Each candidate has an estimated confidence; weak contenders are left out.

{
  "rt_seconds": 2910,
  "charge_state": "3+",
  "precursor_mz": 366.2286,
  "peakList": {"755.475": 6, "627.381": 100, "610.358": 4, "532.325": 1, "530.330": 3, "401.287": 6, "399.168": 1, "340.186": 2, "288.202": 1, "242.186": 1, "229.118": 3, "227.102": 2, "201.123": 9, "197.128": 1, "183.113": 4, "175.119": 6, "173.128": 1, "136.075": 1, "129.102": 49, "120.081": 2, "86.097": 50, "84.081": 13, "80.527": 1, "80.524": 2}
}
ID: LDLKPELLR, probability 0.99
Precursor mass error: -1.1 ppm
Matched intensity: 76%
Cleavages seen: 7 of 8
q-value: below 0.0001
Protein match: RNA helicase (G4LXB6)
Protein's organism: Schistosoma mansoni
What each peak is: immonium K-NH3 at 84.081, immonium L/I at 86.097, y1 at 175.119, a2 at 201.123, int. PE at 227.102, b2 at 229.118, int. LK at 242.186, y2 at 288.202, b6-NH3²⁺ at 340.186, y3 at 401.287, y4 at 530.330, y5-NH3 at 610.358, y5 at 627.381, y6 at 755.475

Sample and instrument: The specimen is from Schistosoma mansoni. Experimental condition: material: esophageal fragment of adult worm; time: adult, 45 days after mouse infection. Digestion was done with trypsin. Acquisition instrument: Q Exactive HF.